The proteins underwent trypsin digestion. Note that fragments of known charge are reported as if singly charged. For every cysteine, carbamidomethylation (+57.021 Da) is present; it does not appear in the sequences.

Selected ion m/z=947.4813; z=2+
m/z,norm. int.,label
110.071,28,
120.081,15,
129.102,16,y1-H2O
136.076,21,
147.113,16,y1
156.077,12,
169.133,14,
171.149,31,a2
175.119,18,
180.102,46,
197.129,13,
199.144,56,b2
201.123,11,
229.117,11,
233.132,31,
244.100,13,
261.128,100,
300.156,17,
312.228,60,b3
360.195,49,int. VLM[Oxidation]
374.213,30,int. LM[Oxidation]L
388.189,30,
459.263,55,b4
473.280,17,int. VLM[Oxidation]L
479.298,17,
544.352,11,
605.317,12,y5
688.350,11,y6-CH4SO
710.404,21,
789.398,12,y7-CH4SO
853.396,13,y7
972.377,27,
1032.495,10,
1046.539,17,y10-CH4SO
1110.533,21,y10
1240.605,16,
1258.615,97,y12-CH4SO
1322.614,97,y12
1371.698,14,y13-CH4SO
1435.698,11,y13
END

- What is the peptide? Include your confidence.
  VVLM[Oxidation]LPDGSLTM[Oxidation]TELDK, 99%

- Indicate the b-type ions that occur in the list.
  b2, b3 and b4.

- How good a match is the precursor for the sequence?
  theoretical_mz=947.4810; error=+0.3 ppm.

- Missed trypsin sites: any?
  None.

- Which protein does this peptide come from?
  SFRICE_003559 (SFRICE_003559, A0A2H1VRT1, Spodoptera frugiperda), residues 880 to 896; number of other genes with the same peptide: 2.